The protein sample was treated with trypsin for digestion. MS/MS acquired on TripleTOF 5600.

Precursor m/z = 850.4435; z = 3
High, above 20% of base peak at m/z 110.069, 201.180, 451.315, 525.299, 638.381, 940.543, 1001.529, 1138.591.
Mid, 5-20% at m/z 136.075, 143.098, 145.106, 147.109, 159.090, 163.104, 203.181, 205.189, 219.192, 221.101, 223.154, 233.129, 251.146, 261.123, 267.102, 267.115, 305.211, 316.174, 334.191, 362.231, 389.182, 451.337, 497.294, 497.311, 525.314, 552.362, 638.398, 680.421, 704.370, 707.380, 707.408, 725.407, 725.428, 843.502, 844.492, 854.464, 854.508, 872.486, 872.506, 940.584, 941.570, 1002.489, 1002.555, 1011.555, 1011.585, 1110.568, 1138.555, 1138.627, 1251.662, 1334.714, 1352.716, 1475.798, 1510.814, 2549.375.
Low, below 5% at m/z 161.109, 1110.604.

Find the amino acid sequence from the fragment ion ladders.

In neutral form, the 3+ precursor at m/z 850.4435 has a mass of 2548.309 Da.

For the y series, read from the C-terminus and start from water plus a proton (19.018):
y1 451.315: +432.297 = K(+304.21)
y2 552.362: +101.047 = T
y3 680.421: +128.059 = Q
y4 843.502: +163.081 = Y
y5 940.543: +97.041 = P
y6 1011.585: +71.042 = A
End of the y ladder to MH+: 1537.73 = a gap, not read here

b ladder from the N-terminus, baseline proton = 1.007:
b1 362.231: +361.224 = G with the terminal +304.21
b2 525.299: +163.068 = Y
b3 638.381: +113.082 = L/I
b4 725.407: +87.026 = S
b5 872.486: +147.079 = F
b6 1001.529: +129.043 = E
b7 1138.591: +137.062 = H
b8 1251.662: +113.071 = L/I
b9 1352.716: +101.054 = T

b 1352.716 plus y 1011.585 differs from the neutral mass plus two protons by 186.02 = W

Peptide: [iTRAQ8plex]-GYLSFEHITWAPYQTK[iTRAQ8plex] | calculated mass: 2548.358 Da. The mass differences alone cannot distinguish L from I.

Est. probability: 0.99
Peak labels: 1001.529 (b6); 110.069 (imm H); 1138.591 (b7); 940.543 (y5); 525.299 (b2); 451.315 (y1); 638.381 (b3); 1334.714 (b9-H2O); 233.129 (int. PY-CO); 725.407 (b4); 552.362 (y2); 362.231 (b1); 1251.662 (b8); 707.408 (b4-H2O); 136.075 (imm Y); 872.486 (b5); 1352.716 (b9); 389.182 (int. PYQ); 305.211 (cleaved tag); 854.464 (b5-H2O); 1011.585 (y6); 843.502 (y4); 497.294 (a2); 261.123 (int. PY); 844.492 (a5); 2549.375 (precursor); 159.090 (imm W); 680.421 (y3)